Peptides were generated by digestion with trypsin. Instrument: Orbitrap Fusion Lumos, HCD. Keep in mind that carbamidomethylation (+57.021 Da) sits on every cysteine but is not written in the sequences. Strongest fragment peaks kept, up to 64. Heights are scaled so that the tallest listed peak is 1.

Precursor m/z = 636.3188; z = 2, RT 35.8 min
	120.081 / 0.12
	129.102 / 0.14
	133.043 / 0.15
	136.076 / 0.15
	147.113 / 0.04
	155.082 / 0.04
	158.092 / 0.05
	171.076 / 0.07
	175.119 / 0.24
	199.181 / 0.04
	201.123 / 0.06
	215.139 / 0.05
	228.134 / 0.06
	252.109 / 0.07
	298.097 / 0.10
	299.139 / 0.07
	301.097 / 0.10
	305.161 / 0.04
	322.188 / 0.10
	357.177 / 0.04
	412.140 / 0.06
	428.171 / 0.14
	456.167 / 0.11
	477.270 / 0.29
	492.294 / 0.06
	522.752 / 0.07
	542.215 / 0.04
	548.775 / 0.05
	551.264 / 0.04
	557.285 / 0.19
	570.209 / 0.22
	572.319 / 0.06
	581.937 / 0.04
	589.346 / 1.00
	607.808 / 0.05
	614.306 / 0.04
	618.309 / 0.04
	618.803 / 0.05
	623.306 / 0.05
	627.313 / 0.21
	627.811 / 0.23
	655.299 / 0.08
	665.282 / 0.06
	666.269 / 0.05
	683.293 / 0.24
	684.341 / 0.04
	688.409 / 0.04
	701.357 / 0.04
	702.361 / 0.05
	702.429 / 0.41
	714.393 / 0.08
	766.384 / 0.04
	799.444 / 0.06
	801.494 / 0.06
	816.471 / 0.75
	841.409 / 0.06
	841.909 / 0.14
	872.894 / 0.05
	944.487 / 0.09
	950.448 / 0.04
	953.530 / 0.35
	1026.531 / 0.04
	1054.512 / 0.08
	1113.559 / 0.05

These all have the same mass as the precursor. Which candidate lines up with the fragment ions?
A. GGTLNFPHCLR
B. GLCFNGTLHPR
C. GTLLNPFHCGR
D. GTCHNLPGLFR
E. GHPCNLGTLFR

Answer D: GTCHNLPGLFR. Matched fragment ions of the b and y series: 2 for A, 3 for B, 4 for C, 15 for D and 4 for E.

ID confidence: 99%
Assigned peaks: 175.119: y1; 322.188: y2; 492.294: y4; 589.346: y5; 702.429: y6; 816.471: y7; 953.530: y8; 477.270: y8++; 1113.559: y9; 557.285: y9++; 607.808: y10++; 456.167: b4; 570.209: b5; 683.293: b6; 950.448: b9; 158.092: y1-NH3; 305.161: y2-NH3; 572.319: y5-NH3; 799.444: y7-NH3; 548.775: y9-NH3++; 301.097: b3-H2O; 665.282: b6-H2O; 666.269: b6-NH3; 428.171: a4; 542.215: a5; 655.299: a6; 627.313: precursor-H2O++; 627.811: precursor-NH3++; 155.082: int. PG; 228.134: int. NL; 252.109: int. HN; 298.097: int. CH; 412.140: int. CHN; 120.081: immonium F; 133.043: immonium C(cam)